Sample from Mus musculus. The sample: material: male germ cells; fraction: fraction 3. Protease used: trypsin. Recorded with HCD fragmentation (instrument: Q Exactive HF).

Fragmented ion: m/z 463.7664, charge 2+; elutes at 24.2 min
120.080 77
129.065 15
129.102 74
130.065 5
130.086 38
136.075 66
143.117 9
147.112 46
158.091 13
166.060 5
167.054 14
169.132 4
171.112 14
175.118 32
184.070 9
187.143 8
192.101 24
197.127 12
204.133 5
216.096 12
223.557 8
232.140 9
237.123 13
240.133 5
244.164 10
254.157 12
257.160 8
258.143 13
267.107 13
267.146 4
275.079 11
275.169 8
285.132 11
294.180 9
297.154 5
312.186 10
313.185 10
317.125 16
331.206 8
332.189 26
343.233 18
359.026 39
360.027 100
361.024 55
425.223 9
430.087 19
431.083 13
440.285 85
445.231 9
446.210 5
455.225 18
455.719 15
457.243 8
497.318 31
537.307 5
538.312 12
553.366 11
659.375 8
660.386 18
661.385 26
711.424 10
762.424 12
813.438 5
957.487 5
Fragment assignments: 147.11 (y1 +K) | 343.23 (y3 +PV) | 440.29 (y4 +P) | 553.37 (y5 +L) | 129.07 (b2 +AG) | 216.10 (b3 +S) | 129.10 (y1-H2O) | 130.09 (y1-NH3)
Candidate peptides:
1) AGSGTLPPVK | 99%
Mods: none | Chemical formula: C41H71N11O13 | Matched intensity: 24% | Bond coverage: 6 of 9 | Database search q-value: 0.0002 | Source protein: Brefeldin A-inhibited guanine nucleotide-exchange protein 1 (Arfgef1, G3X9K3) | Residues: 60-69